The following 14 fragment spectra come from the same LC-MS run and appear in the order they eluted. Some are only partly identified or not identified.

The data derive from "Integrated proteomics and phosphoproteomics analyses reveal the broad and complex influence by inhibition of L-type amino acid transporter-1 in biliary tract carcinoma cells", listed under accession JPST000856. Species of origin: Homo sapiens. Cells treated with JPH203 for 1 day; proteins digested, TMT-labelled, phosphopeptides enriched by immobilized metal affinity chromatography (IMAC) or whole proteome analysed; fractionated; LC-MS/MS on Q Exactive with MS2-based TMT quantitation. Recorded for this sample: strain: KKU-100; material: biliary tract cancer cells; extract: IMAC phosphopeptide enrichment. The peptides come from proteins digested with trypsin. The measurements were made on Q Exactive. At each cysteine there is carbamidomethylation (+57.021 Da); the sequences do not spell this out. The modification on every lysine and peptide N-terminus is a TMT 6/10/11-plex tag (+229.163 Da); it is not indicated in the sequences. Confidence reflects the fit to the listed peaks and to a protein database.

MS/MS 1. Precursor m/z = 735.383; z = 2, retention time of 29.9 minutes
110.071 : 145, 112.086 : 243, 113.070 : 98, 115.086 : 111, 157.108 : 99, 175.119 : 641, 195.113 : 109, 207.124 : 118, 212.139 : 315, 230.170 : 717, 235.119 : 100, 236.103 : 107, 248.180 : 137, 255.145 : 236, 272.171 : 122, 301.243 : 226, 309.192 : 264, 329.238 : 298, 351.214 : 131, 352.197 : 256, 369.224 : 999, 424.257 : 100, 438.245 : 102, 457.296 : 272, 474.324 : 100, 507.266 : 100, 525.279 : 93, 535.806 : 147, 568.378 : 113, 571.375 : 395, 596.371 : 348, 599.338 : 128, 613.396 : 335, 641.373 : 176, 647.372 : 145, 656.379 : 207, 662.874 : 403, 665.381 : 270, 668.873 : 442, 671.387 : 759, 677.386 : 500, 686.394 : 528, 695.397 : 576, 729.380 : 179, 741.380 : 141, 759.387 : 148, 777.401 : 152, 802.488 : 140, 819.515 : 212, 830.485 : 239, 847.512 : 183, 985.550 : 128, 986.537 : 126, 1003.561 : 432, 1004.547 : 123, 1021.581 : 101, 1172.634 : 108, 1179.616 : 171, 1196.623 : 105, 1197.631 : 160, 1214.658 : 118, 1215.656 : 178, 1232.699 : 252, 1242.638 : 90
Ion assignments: 175.119 = y1 +R, 272.171 = y2 +P, 369.224 = y3 +P, 329.238 = b1 +V, 457.296 = b2 +Q, 613.396 = b3 +R, 847.512 = b5 +PH, 424.257 = b5^2+, 157.108 = y1-H2O, 255.145 = y2-NH3, 351.214 = y3-H2O, 352.197 = y3-NH3, 438.245 = y4-H3PO4, 525.279 = y5-H3PO4, 759.387 = y7-H3PO4, 596.371 = b3-NH3, 830.485 = b5-NH3, 1003.561 = b7-H3PO4, 599.338 = b9-H3PO4^2+, 301.243 = a1, 819.515 = a5, 686.394 = parent-H3PO4^2+, 110.071 = immonium H, 112.086 = immonium R-NH3, 230.170 = cleaved tag
What it could be:
- VQRPHSS(ph)PPR | secure, 99%
Protein's organism: Homo sapiens
Order not fixed by the main ion series: P4-H5, S6-S7

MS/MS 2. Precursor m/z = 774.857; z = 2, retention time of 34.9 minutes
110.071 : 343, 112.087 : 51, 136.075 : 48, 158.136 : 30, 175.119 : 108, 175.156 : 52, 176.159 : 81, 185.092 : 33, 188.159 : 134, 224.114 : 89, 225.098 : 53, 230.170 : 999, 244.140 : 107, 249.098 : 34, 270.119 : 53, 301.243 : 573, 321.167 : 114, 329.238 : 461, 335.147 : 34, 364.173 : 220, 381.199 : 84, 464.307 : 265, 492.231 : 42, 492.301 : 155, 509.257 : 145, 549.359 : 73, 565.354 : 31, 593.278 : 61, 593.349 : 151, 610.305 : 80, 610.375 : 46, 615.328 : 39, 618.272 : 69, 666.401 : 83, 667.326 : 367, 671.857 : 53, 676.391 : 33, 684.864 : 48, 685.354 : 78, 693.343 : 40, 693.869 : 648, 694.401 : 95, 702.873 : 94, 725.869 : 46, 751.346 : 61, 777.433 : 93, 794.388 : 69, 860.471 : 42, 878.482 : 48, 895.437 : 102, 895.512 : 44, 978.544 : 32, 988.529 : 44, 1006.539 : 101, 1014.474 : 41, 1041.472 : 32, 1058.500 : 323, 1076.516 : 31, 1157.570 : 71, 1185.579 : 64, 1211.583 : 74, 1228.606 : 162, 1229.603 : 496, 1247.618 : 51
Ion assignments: 175.119 = y1 +R, 329.238 = b1 +V, 492.301 = b2 +Y, 593.349 = b3 +T, 694.401 = b4 +T, 244.140 = y2-H3PO4, 381.199 = y3-H3PO4, 509.257 = y4-H3PO4, 610.305 = y5-H3PO4, 676.391 = b4-H2O, 777.433 = b5-CH4SO, 878.482 = b6-CH4SO, 1006.539 = b7-CH4SO, 301.243 = a1, 464.307 = a2, 565.354 = a3, 666.401 = a4, 725.869 = parent-H3PO4^2+, 110.071 = immonium H, 112.087 = immonium R-NH3, 136.075 = immonium Y, 230.170 = cleaved tag
What it could be:
- VYTTM(ox)TQHS(ph)R | secure, 99%
Protein's organism: Homo sapiens
Order not fixed by the main ion series: M5-S9

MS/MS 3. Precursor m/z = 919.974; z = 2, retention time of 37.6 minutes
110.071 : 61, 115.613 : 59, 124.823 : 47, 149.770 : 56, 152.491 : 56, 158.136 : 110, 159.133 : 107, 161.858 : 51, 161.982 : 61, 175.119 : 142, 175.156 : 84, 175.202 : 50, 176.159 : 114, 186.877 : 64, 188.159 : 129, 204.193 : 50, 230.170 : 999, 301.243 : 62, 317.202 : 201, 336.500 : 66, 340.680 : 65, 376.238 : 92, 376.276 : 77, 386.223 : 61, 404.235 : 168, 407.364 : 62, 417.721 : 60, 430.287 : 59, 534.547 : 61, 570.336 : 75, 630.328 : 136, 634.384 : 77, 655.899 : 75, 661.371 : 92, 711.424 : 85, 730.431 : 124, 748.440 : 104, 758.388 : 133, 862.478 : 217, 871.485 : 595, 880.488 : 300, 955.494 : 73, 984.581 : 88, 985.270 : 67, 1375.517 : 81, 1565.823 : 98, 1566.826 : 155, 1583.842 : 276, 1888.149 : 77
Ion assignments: 376.276 = y1 +K, 317.202 = b1 +S, 404.235 = b2 +S, 630.328 = b4 +PE, 758.388 = b5 +Q, 730.431 = y5-H3PO4, 386.223 = b2-H2O, 376.238 = a2, 230.170 = cleaved tag
What it could be:
- SSPEQPRPS(ph)TSK | outside chance, 35%
- SSPEQPRPSTS(ph)K | outside chance, 35%
- SSPEQPRPST(ph)SK | outside chance, 25%
Localization is not certain.
Protein's organism: Homo sapiens

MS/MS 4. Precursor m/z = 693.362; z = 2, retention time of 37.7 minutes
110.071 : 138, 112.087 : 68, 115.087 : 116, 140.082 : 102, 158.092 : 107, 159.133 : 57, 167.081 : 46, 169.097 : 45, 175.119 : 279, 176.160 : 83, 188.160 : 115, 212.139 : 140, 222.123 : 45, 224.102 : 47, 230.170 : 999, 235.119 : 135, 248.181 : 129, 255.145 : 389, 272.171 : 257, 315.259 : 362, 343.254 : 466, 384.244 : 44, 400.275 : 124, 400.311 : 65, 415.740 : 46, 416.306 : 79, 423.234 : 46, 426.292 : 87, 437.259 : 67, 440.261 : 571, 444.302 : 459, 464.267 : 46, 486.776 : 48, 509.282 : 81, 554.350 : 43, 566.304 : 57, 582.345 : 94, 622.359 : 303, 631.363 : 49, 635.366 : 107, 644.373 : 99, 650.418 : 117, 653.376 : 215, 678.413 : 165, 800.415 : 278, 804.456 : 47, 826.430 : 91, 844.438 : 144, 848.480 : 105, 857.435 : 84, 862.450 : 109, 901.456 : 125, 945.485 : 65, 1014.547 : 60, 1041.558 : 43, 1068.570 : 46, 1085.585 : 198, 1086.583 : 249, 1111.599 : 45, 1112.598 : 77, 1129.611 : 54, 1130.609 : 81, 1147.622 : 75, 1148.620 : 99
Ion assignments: 175.119 = y1 +R, 272.171 = y2 +P, 440.261 = y4 +PA, 343.254 = b1 +I, 444.302 = b2 +T, 678.413 = b4 +PH, 158.092 = y1-NH3, 255.145 = y2-NH3, 423.234 = y4-NH3, 509.282 = y5-H3PO4, 844.438 = y8-H3PO4, 945.485 = y9-H3PO4, 426.292 = b2-H2O, 848.480 = b6-H3PO4, 315.259 = a1, 416.306 = a2, 650.418 = a4, 644.373 = parent-H3PO4^2+, 169.097 = int. PA, 235.119 = int. PH, 110.071 = immonium H, 112.087 = immonium R-NH3, 230.170 = cleaved tag
What it could be:
- ITPHTS(ph)PAPR | probable, 85%
- ITPHT(ph)SPAPR | outside chance, 10%
Localization is not certain.
Protein's organism: Homo sapiens
Order not fixed by the main ion series: P3-H4, T5-S6, P7-A8

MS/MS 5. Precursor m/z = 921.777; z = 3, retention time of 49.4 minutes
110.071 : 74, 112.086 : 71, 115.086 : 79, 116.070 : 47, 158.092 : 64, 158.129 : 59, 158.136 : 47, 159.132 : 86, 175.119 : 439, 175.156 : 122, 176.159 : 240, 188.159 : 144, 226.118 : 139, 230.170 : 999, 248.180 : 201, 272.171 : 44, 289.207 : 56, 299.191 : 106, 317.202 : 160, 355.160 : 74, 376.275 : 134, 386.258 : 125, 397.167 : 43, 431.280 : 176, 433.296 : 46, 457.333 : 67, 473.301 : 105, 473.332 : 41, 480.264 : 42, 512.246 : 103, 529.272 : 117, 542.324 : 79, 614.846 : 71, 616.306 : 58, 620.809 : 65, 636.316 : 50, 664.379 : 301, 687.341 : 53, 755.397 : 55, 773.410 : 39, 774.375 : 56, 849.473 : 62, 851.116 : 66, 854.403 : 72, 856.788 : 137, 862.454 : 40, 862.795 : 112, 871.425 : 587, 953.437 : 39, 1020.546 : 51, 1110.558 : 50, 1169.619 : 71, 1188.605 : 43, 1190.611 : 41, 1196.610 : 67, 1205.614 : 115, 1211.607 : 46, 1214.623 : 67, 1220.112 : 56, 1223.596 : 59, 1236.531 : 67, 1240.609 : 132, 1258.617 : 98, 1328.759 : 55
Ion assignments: 175.119 = y1 +R, 529.272 = y4 +PQE, 616.306 = y5 +S, 687.341 = y6 +A, 774.375 = y7 +S, 871.425 = y8 +P, 614.846 = y9^2+ +K, 664.379 = y10^2+ +V, 317.202 = b1 +S, 473.301 = b2 +R, 158.092 = y1-NH3, 512.246 = y4-NH3, 854.403 = y8-NH3, 542.324 = b3-H3PO4, 289.207 = a1, 355.160 = int. PQE, 112.086 = immonium R-NH3, 230.170 = cleaved tag
What it could be:
- SRS(ph)GS(ph)SQELDVKPSASPQER | uncertain, 45%
- SRS(ph)GSS(ph)QELDVKPSASPQER | outside chance, 35%
- SRSGS(ph)S(ph)QELDVKPSASPQER | outside chance, 15%
Localization is not certain.
Protein's organism: Homo sapiens

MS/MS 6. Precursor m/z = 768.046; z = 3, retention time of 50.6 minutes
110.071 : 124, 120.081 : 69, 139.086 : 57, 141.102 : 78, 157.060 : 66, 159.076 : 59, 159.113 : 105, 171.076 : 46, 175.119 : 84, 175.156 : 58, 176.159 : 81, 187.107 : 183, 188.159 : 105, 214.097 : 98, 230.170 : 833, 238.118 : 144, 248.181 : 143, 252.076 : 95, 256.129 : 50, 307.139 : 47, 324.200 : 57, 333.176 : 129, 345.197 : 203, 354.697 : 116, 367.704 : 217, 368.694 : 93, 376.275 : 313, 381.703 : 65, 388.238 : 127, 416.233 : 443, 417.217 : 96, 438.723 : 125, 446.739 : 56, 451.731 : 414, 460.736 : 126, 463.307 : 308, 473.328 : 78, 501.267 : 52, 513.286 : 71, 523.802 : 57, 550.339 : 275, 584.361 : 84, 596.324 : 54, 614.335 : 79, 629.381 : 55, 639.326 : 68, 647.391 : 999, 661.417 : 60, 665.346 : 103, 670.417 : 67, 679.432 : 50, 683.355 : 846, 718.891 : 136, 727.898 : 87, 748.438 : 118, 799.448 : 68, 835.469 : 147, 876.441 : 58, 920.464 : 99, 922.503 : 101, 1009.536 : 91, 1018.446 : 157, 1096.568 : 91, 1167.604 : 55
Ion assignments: 376.275 = y1 +K, 463.307 = y2 +S, 550.339 = y3 +S, 647.391 = y4 +P, 324.200 = y4^2+, 748.438 = y5 +T, 835.469 = y6 +S, 922.503 = y7 +S, 1009.536 = y8 +S, 1096.568 = y9 +S, 1167.604 = y10 +A, 345.197 = b1 +D, 416.233 = b2 +A, 513.286 = b3 +P, 614.335 = b4 +T, 629.381 = y4-H2O, 596.324 = b4-H2O, 683.355 = b5-H3PO4, 1018.446 = b8-H2O, 388.238 = a2, 159.076 = int. AS, 159.113 = int. SV-CO, 187.107 = int. SV, 238.118 = int. PAS-H2O, 256.129 = int. PAS, 230.170 = cleaved tag
What it could be:
- DAPTS(ph)PASVASSSSTPSSK | probable, 95%
Protein's organism: Homo sapiens
Order not fixed by the main ion series: S5-V9

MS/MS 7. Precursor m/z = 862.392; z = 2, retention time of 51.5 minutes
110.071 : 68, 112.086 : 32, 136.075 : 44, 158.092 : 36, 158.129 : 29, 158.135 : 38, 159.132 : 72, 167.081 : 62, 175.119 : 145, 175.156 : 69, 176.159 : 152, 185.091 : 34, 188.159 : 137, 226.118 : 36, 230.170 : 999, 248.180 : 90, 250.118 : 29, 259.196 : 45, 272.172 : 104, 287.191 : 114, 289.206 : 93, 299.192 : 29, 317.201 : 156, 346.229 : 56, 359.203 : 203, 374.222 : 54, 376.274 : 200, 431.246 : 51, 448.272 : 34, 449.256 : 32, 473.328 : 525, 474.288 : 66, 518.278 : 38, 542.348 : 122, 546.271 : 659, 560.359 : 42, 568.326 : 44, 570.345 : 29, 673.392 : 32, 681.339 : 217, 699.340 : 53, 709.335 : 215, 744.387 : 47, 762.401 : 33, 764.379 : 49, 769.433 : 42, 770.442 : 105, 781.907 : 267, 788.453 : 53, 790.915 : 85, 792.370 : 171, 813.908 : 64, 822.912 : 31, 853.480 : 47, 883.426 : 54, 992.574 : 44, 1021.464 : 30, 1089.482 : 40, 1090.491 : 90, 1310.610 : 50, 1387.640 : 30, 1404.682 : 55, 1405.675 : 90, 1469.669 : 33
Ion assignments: 376.274 = y1 +K, 473.328 = y2 +P, 287.191 = b1 +G, 374.222 = b2 +S, 431.246 = b3 +G, 546.271 = b4 +D, 709.335 = b5 +Y, 542.348 = y3-H3PO4, 673.392 = y4-H3PO4, 770.442 = y5-H3PO4, 792.370 = b6-CH4SO, 259.196 = a1, 346.229 = a2, 518.278 = a4, 681.339 = a5, 136.075 = immonium Y, 230.170 = cleaved tag
What it could be:
- GSGDYM(ox)PMS(ph)PK | secure, 98%
Protein's organism: Homo sapiens
Order not fixed by the main ion series: M6-S9

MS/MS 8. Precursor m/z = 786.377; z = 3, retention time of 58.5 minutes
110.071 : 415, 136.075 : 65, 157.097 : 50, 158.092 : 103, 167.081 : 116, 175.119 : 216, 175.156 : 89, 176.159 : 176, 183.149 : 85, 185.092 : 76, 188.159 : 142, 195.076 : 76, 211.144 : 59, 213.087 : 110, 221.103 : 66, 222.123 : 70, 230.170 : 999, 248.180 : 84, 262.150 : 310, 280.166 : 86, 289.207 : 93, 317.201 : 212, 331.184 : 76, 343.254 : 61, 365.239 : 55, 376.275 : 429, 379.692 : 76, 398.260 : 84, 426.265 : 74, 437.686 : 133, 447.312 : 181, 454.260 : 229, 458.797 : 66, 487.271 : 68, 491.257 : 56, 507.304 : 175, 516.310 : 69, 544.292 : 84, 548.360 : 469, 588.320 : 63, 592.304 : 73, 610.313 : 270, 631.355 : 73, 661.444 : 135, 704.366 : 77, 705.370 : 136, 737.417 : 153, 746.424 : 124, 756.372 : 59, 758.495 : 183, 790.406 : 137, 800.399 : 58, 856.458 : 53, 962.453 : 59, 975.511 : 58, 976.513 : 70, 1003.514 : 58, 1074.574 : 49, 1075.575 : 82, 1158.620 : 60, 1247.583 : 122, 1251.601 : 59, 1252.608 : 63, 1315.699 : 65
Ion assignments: 376.275 = y1 +K, 447.312 = y2 +A, 548.360 = y3 +T, 661.444 = y4 +I, 758.495 = y5 +P, 317.201 = b1 +S, 454.260 = b2 +H, 610.313 = b4-H3PO4, 437.686 = b6-H3PO4^2+, 289.207 = a1, 426.265 = a2, 110.071 = immonium H, 230.170 = cleaved tag
What it could be:
- SHSS(ph)PS(ph)LNPDTSPITAK | favoured, 65%
- SHS(ph)SPS(ph)LNPDTSPITAK | outside chance, 25%
Localization is not certain.
Protein's organism: Homo sapiens

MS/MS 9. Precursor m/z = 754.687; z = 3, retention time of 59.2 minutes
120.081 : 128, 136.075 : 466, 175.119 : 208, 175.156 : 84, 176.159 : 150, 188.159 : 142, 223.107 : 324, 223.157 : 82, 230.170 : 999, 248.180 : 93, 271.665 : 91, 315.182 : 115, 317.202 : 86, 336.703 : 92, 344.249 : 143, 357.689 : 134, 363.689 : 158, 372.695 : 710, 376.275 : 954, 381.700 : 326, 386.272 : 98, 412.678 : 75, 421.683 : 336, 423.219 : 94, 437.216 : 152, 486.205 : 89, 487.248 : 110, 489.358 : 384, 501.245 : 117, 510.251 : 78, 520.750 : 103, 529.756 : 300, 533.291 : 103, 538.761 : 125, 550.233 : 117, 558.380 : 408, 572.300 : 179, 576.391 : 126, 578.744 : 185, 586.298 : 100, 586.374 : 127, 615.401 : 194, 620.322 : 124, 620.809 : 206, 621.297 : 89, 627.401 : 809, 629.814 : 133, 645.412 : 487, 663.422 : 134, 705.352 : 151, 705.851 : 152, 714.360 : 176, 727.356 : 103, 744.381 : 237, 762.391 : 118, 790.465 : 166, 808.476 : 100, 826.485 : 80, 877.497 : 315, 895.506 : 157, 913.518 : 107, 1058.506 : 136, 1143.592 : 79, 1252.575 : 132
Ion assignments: 376.275 = y1 +K, 489.358 = y2 +L, 576.391 = y3 +S, 663.422 = y4 +S, 826.485 = y5 +Y, 386.272 = b1 +R, 421.683 = b5^2+, 486.205 = b6^2+ +E, 550.233 = b7^2+ +Q, 578.744 = b8^2+ +G, 558.380 = y3-H2O, 645.412 = y4-H2O, 808.476 = y5-H2O, 895.506 = y6-H3PO4, 271.665 = b3-H3PO4^2+, 315.182 = b4-H3PO4^2+, 744.381 = b5-H3PO4, 372.695 = b5-H3PO4^2+, 412.678 = b5-H2O^2+, 437.216 = b6-H3PO4^2+, 501.245 = b7-H3PO4^2+, 1058.506 = b8-H3PO4, 529.756 = b8-H3PO4^2+, 586.298 = b9-H3PO4^2+, 136.075 = immonium Y, 230.170 = cleaved tag
What it could be:
- RSS(ph)SDEQGLS(ph)YSSLK | outside chance, 20%
- RS(ph)SSDEQGLS(ph)YSSLK | outside chance, 20%
- RSS(ph)SDEQGLSYS(ph)SLK | outside chance, 15%
- RS(ph)SSDEQGLSYS(ph)SLK | outside chance, 15%
Localization is not certain.

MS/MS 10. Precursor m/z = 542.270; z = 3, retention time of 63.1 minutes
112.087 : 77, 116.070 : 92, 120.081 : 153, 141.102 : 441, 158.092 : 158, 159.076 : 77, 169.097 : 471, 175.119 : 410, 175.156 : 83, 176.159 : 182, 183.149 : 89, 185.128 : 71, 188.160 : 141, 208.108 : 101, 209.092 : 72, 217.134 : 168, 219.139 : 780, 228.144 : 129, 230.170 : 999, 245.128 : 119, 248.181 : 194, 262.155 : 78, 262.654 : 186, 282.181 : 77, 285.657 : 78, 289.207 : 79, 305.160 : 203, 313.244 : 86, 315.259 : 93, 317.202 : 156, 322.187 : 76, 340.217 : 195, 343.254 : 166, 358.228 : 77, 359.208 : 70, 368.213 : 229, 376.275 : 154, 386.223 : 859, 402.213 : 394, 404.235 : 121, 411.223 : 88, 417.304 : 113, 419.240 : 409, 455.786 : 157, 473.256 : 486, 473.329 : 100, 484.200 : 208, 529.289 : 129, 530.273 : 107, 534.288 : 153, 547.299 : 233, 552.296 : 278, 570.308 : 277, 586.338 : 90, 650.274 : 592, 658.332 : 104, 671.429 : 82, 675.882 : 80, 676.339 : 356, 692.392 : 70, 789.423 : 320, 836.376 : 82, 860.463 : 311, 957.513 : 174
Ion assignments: 175.119 = y1 +R, 322.187 = y2 +F, 419.240 = y3 +P, 547.299 = y4 +Q, 676.339 = y5 +E, 789.423 = y6 +L, 860.463 = y7 +A, 957.513 = y8 +P, 317.202 = b1 +S, 484.200 = b2 +S(ph), 836.376 = b6, 158.092 = y1-NH3, 305.160 = y2-NH3, 402.213 = y3-NH3, 529.289 = y4-H2O, 530.273 = y4-NH3, 658.332 = y5-H2O, 386.223 = b2-H3PO4, 570.308 = b4-H3PO4, 650.274 = b4-H2O, 289.207 = a1, 141.102 = int. PA-CO, 169.097 = int. PA, 185.128 = int. AL, 217.134 = int. PF-CO, 245.128 = int. PF, 282.181 = int. PAL, 411.223 = int. PALE, 112.087 = immonium R-NH3, 120.081 = immonium F, 230.170 = cleaved tag
What it could be:
- SS(ph)PSPALEQPFR | favoured, 80%
- SSPS(ph)PALEQPFR | outside chance, 15%
Localization is not certain.
Protein's organism: Homo sapiens

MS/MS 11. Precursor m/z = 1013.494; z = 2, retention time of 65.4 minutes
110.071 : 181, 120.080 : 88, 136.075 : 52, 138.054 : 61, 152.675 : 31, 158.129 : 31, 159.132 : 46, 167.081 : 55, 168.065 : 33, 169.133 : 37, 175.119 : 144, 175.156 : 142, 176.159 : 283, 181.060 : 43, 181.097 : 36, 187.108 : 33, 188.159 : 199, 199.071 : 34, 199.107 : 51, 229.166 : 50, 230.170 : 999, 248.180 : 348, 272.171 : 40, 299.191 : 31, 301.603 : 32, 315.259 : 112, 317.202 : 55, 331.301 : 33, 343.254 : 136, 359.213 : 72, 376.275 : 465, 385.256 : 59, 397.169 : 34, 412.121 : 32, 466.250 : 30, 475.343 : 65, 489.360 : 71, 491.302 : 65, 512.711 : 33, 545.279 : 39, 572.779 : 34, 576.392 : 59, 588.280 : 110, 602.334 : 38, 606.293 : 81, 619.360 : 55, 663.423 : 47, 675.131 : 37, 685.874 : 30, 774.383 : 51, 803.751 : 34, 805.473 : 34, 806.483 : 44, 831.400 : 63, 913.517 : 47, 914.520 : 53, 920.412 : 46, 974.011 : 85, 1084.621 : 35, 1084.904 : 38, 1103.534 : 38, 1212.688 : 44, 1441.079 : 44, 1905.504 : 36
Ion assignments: 376.275 = y1 +K, 489.360 = y2 +L, 576.392 = y3 +S, 663.423 = y4 +S, 317.202 = b1 +S, 606.293 = b4 +SSD, 920.412 = b7 +EQG, 545.279 = y7-NH3^2+, 588.280 = b4-H2O, 136.075 = immonium Y, 230.170 = cleaved tag
What it could be:
- SSSDEQGLS(ph)YSSLK | favoured, 80%
- SSSDEQGLSY(ph)SSLK | outside chance, 10%
Localization is not certain.
Protein's organism: Homo sapiens

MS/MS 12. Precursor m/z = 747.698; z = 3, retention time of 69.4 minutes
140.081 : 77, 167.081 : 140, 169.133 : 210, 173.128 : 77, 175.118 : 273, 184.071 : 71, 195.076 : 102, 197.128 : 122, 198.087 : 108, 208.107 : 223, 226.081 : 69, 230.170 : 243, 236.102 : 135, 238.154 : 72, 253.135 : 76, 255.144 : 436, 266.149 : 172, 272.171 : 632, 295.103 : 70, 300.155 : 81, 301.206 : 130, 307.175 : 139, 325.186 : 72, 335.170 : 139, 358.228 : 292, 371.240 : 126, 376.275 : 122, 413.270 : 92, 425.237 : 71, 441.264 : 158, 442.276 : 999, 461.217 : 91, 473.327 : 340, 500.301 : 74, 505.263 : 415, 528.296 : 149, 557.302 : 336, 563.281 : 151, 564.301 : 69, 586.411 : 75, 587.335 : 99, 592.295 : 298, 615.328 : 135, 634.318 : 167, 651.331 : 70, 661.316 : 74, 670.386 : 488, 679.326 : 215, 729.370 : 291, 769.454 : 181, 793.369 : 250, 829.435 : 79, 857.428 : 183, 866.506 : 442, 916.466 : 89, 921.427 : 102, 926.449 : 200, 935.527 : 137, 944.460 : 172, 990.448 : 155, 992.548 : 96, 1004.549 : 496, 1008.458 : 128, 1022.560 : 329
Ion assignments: 175.118 = y1 +R, 272.171 = y2 +P, 371.240 = y3 +V, 442.276 = y4 +A, 557.302 = y5 +D, 670.386 = y6 +L, 769.454 = y7 +V, 866.506 = y8 +P, 301.206 = b1 +A, 358.228 = b2 +G, 505.263 = b3 +M(ox), 592.295 = b4 +S, 679.326 = b5 +S, 793.369 = b6 +N, 921.427 = b7 +Q, 1008.458 = b8 +S, 255.144 = y2-NH3, 935.527 = y9-H3PO4, 1022.560 = y10-H3PO4, 441.264 = b3-CH4SO, 528.296 = b4-CH4SO, 615.328 = b5-CH4SO, 661.316 = b5-H2O, 729.370 = b6-CH4SO, 857.428 = b7-CH4SO, 944.460 = b8-CH4SO, 990.448 = b8-H2O, 564.301 = a4, 651.331 = a5, 169.133 = int. PV-CO, 197.128 = int. PV, 300.155 = int. LDA, 425.237 = int. PVLD, 230.170 = cleaved tag
What it could be:
- AGM(ox)SSNQSISS(ph)PVLDAVPR | probable, 95%
Protein's organism: Homo sapiens
Order not fixed by the main ion series: I9-S11

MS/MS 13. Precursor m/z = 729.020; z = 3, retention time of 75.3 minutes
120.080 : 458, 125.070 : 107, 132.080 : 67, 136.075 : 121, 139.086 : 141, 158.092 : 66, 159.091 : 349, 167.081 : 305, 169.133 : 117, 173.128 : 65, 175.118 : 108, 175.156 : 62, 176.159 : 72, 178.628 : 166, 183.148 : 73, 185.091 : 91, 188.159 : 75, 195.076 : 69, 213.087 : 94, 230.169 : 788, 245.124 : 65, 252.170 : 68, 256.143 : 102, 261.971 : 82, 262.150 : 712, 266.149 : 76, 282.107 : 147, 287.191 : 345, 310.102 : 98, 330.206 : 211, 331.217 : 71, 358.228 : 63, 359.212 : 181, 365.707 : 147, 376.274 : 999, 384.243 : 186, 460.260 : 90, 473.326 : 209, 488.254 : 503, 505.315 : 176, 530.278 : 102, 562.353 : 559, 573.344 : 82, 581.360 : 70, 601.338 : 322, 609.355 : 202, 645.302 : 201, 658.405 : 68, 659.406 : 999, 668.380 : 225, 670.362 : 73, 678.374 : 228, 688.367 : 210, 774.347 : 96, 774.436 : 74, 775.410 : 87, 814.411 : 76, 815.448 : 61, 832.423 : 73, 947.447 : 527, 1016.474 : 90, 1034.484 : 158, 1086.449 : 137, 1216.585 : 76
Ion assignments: 376.274 = y1 +K, 562.353 = y2 +W, 659.406 = y3 +P, 330.206 = y3^2+, 774.436 = y4 +D, 359.212 = b1 +E, 488.254 = b2 +E, 601.338 = b3 +L, 688.367 = b4 +S, 832.423 = b6 +SG, 947.447 = b7 +D, 1034.484 = b8 +S, 670.362 = b4-H2O, 814.411 = b6-H2O, 1016.474 = b8-H2O, 1216.585 = b10-H3PO4, 331.217 = a1, 460.260 = a2, 573.344 = a3, 185.091 = int. PD-CO, 213.087 = int. PD, 159.091 = immonium W, 230.169 = cleaved tag
What it could be:
- EELSSGDSLS(ph)PDPWK | secure, 98%
Protein's organism: Homo sapiens
Order not fixed by the main ion series: S5-G6, L9-P11

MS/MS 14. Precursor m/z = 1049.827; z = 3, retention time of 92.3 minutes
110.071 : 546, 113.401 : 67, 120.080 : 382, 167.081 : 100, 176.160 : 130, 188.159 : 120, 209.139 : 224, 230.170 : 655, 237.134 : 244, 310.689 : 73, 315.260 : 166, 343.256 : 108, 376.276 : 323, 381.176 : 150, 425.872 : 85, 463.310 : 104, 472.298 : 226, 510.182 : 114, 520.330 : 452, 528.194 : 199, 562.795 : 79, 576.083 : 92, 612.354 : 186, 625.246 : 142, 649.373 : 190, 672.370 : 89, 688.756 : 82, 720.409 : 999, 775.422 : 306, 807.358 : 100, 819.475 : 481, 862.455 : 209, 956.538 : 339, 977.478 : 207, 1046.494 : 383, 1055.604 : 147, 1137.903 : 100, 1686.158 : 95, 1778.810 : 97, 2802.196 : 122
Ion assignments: 376.276 = y1 +K, 463.310 = y2 +S, 520.330 = y3 +G, 649.373 = y4 +E, 720.409 = y5 +A, 819.475 = y6 +V, 956.538 = y7 +H, 1055.604 = y8 +V, 343.256 = b1 +L, 472.298 = b2 +E, 612.354 = b4-H3PO4, 775.422 = b5-H3PO4, 862.455 = b6-H3PO4, 977.478 = b7-H3PO4, 315.260 = a1, 209.139 = int. VH-CO, 237.134 = int. VH, 381.176 = int. PPGE, 528.194 = int. PGEED, 625.246 = int. PPGEED, 110.071 = immonium H, 230.170 = cleaved tag
What it could be:
- LEAS(ph)YSDS(ph)PPGEEDLLVHVAEGSK | favoured, 70%
- LEASYS(ph)DS(ph)PPGEEDLLVHVAEGSK | outside chance, 25%
Localization is not certain.
Protein's organism: Homo sapiens